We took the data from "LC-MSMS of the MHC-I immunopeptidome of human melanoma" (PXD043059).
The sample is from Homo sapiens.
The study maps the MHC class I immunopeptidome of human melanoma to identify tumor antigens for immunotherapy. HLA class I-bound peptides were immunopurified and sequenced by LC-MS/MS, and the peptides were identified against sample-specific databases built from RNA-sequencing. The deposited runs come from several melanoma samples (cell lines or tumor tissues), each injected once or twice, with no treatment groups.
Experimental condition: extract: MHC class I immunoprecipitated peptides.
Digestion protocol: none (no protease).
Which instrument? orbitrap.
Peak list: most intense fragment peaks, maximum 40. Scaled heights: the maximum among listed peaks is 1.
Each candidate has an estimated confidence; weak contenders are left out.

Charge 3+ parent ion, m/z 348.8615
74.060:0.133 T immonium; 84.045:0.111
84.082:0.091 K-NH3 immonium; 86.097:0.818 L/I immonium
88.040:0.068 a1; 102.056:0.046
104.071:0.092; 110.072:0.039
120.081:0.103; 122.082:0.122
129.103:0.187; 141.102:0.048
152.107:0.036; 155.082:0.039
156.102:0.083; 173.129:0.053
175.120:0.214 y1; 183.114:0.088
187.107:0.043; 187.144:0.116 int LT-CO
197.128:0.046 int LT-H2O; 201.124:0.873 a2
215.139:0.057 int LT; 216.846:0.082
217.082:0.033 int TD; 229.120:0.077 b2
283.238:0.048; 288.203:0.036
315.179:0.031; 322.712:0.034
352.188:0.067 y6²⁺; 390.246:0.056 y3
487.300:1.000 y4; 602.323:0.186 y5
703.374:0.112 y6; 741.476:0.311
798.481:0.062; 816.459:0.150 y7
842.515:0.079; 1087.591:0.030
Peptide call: DILTDPSKR
Confidence in the match: 99%
Modified residues: none; Molecular formula: C44H77N13O16; Calculated mass: 1043.5611 Da; Mass error: +1.5 ppm; Bond coverage: 6 of 8; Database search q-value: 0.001; Organism: Homo sapiens; Observed mass: 1043.563 Da; Stretches of unproven order: D1-I2, S7-K8